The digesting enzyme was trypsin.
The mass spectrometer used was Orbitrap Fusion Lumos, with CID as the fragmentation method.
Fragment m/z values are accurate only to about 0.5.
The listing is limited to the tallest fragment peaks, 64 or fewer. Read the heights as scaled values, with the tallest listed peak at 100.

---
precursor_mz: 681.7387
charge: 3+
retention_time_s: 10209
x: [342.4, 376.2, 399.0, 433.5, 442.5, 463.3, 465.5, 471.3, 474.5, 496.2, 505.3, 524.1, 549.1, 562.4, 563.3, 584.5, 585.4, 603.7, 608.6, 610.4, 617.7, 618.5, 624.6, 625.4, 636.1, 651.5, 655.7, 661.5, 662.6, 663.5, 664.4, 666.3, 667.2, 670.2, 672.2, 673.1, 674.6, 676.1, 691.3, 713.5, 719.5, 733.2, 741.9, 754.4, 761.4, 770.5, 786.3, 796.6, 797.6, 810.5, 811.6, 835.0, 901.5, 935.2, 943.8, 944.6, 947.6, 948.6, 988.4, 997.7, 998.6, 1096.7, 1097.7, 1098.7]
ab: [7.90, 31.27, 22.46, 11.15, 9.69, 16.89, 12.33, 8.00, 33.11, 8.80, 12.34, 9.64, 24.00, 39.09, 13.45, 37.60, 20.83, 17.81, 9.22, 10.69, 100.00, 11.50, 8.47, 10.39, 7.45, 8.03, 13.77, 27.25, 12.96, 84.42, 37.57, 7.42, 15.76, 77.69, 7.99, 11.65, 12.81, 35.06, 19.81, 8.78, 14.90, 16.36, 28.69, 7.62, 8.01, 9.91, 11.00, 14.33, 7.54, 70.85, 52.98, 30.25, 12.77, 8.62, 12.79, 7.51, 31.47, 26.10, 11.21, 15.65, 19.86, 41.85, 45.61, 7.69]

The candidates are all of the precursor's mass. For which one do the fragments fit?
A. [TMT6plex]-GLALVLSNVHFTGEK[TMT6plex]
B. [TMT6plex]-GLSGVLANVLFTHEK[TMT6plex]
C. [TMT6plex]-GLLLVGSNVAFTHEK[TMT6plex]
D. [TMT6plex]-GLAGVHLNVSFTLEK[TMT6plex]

Answer: A

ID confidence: 0.99
Matched peaks: 376.2 = y1+, 505.3 = y2+, 562.4 = y3+, 663.5 = y4+, 810.5 = y5+, 947.6 = y6+, 474.5 = y6++, 524.1 = y7++, 624.6 = y9++, 471.3 = b3+, 584.5 = b4+, 342.4 = b5++, 796.6 = b6+, 442.5 = b7++, 997.7 = b8+, 1096.7 = b9+, 549.1 = b9++, 617.7 = b10++, 691.3 = b11++, 835.0 = b14++, 433.5 = b7-H2O++, 608.6 = b10-H2O++, 676.1 = precursor-H2O+++, 563.3 = y3+ M+1, 664.4 = y4+ M+1, 797.6 = b6+ M+1